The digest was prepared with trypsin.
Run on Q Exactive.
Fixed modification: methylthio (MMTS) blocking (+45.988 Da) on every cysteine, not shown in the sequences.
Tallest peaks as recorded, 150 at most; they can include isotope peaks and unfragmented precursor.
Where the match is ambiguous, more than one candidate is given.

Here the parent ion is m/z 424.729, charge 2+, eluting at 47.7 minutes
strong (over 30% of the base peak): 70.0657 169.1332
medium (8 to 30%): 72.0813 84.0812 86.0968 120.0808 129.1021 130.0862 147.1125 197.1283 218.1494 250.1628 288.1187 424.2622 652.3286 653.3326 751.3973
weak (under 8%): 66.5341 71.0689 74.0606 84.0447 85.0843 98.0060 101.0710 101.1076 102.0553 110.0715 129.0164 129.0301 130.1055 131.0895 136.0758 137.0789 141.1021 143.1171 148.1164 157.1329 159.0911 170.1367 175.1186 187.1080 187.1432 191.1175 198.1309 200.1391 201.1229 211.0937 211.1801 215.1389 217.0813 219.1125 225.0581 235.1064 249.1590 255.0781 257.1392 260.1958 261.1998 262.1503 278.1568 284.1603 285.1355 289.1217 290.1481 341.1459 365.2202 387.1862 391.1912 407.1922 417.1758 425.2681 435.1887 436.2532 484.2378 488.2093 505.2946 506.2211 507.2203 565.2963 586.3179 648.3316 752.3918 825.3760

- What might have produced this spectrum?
  PVSEAFAK (99%)

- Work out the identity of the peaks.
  {"70.0657": "imm(P)", "71.0689": "imm(P) iso1", "72.0813": "imm(V)", "84.0447": "imm(E-H2O)", "84.0812": "imm(K-NH3)", "85.0843": "imm(K-NH3) iso1", "101.1076": "imm(K)", "102.0553": "imm(E)", "120.0808": "imm(F)", "129.1021": "y1-H2O", "130.0862": "y1-NH3", "130.1055": "y1-H2O iso1", "131.0895": "y1-NH3 iso1", "147.1125": "y1", "148.1164": "y1 iso1", "169.1332": "a2", "170.1367": "a2 iso1", "187.1080": "internal VS", "191.1175": "internal AF-CO", "197.1283": "b2", "198.1309": "b2 iso1", "200.1391": "y2-H2O", "201.1229": "y2-NH3", "217.0813": "internal SE", "218.1494": "y2", "219.1125": "internal AF", "284.1603": "b3", "288.1187": "internal SEA", "289.1217": "internal SEA iso1", "290.1481": "internal AFA", "365.2202": "y3", "387.1862": "internal VSEA", "435.1887": "internal SEAF", "436.2532": "y4", "484.2378": "b5", "565.2963": "y5", "652.3286": "y6", "653.3326": "y6 iso1", "751.3973": "y7"}

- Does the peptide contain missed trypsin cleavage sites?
  Count: 0.

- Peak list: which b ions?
  b2, b3 and b5.

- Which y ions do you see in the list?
  y1, y2, y3, y4, y5, y6 and y7.

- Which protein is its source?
  Putative proline--tRNA ligase YHR020W (YHR020W, P38708), residues 2 to 9.